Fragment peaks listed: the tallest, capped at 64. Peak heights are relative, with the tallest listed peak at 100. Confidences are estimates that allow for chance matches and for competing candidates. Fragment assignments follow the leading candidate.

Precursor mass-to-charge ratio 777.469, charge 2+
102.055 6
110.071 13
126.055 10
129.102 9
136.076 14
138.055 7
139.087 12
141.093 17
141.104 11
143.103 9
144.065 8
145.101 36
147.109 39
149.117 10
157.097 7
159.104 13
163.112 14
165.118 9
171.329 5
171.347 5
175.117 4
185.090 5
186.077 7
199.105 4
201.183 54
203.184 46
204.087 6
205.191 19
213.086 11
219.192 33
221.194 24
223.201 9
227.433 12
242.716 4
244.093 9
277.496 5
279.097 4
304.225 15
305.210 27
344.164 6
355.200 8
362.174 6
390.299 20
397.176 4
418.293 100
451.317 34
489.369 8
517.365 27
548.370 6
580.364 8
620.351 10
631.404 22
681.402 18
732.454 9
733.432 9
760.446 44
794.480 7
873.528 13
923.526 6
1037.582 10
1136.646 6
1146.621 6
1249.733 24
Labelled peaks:
451.317,y1+ +K(itraq8)
580.364,y2+ +E
681.402,y3+ +T
794.480,y4+ +L
923.526,y5+ +E
1037.582,y6+ +N
1136.646,y7+ +V
418.293,b1+ +(itraq8)-L
517.365,b2+ +V
631.404,b3+ +N
760.446,b4+ +E
873.528,b5+ +L
390.299,a1+
489.369,a2+
732.454,a4+
102.055,imm E
305.210,tag ion
ID: (itraq8)-LVNELTEK(itraq8) (near certain, 99%)
Calculated monoisotopic mass: 1552.9286 Da
Cleavages seen: 7 of 7
Precursor neutral mass: 1552.923 Da
Order taken from the database: none

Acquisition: Origin (species): Capra hircus. Experimental condition: strain: Anhui white goat; material: ovary; itraq mix: prepubertal and pubertal ovaries. Proteins were subjected to digestion with trypsin. Instrument for these spectra: Q Exactive HF.